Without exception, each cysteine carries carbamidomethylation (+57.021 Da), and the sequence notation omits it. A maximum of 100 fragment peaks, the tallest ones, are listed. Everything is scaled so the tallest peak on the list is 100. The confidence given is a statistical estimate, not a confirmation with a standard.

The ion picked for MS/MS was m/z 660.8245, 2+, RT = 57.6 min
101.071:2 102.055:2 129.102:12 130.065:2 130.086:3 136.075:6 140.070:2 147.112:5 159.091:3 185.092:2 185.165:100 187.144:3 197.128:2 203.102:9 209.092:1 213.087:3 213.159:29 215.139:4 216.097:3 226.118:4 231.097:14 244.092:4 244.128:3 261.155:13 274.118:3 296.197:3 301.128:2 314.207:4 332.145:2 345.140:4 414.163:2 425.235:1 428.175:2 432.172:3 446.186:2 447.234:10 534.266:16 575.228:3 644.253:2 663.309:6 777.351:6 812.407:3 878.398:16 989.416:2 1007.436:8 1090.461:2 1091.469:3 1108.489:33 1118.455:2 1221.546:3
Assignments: 147.112 = y1 +K, 261.155 = y2 +N, 447.234 = y3 +W, 534.266 = y4 +S, 663.309 = y5 +E, 777.351 = y6 +N, 878.398 = y7 +T, 1007.436 = y8 +E, 1108.489 = y9 +T, 213.159 = b2 +VI, 314.207 = b3 +T, 129.102 = y1-18, 130.086 = y1-17, 244.128 = y2-17, 1091.469 = y9-17, 296.197 = b3-18, 425.235 = b4-18, 185.165 = a2, 187.144 = internal-IT-28, 197.128 = internal-IT-18, 203.102 = internal-TE-28, 213.087 = internal-TE-18, 215.139 = internal-IT, 216.097 = internal-TN, 231.097 = internal-TE, 244.092 = internal-NE, 274.118 = internal-SW, 301.128 = internal-WN, 332.145 = internal-TET, 345.140 = internal-ETN, 432.172 = internal-TNES, 446.186 = internal-TETN, 102.055 = Imm-E, 159.091 = Imm-W
Putative peptide: VITETNESWNK
Confidence: 0.99
Other possibilities: none found
Modifications: none; Error: -1.0 ppm; Cleavages seen: 9 of 10; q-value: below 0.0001; Neutral mass: 1319.634 Da; Order not fixed by the main ion series: V1-I2

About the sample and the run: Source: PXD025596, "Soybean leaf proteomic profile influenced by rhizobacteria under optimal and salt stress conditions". Sample from Glycine max. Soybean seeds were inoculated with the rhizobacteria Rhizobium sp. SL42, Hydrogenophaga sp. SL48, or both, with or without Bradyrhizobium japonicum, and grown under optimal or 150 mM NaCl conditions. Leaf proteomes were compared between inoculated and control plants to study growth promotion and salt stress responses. Experimental condition: material: leaf; setting: growth chamber, vermiculite; time: 28 days after planting. The protein sample was treated with trypsin for digestion. Analysis was carried out on Q Exactive HF.